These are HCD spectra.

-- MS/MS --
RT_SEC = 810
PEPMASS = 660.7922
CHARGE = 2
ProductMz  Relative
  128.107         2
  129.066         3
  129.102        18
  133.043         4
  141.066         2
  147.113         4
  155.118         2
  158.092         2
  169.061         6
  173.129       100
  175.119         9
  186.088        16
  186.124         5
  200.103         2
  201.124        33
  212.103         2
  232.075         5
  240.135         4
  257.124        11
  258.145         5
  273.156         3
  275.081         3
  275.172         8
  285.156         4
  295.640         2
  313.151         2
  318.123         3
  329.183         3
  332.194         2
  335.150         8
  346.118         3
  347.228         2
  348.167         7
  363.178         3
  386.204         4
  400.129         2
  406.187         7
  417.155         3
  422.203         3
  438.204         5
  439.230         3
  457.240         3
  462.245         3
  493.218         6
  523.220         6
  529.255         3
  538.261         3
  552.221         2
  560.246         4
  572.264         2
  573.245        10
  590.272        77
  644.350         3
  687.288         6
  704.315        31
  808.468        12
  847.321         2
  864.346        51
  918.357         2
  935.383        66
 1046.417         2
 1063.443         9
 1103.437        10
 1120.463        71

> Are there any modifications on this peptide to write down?
Yes. Present: carbamidomethylation on C6 and carbamidomethylation on C11.

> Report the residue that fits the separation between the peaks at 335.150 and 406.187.
Here the gap is 71.037, a match for alanine (A) with its residue mass of 71.037.

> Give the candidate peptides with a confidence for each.
TVGQAC[Carbamidomethyl]NPSAC[Carbamidomethyl]R - 99%

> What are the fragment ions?
C(cam) immonium at 133.04, y1-NH3 at 158.09, a2 at 173.13, y1 at 175.12, internal GQ at 186.09, internal QA at 200.10, b2 at 201.12, internal NP at 212.10, internal AC[Carbamidomethyl] at 232.08, b3-H2O at 240.14, internal GQA at 257.12, b3 at 258.15, internal C[Carbamidomethyl]N at 275.08, internal VGQ at 285.16, y2-NH3 at 318.12, y2 at 335.15, internal AC[Carbamidomethyl]N at 346.12, b4 at 386.20, y3 at 406.19, internal GQAC[Carbamidomethyl] at 417.16, b5-H2O at 439.23, b5 at 457.24, y4 at 493.22, y9-H2O^2 at 523.22, y10-NH3^2 at 552.22, y5-H2O at 572.26, y5-NH3 at 573.25, y5 at 590.27, y6-NH3 at 687.29, y6 at 704.32, y7-NH3 at 847.32, y7 at 864.35, y8-NH3 at 918.36, y8 at 935.38, y9-NH3 at 1046.42, y9 at 1063.44, y10-NH3 at 1103.44, y10 at 1120.46

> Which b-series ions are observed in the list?
b2, b3, b4 and b5.

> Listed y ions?
y1, y2, y3, y4, y5, y6, y7, y8, y9 and y10.

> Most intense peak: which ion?
The peak at m/z 173.129 is the ion a2, which here means the first 2 residues (TV), charge 1+, minus CO.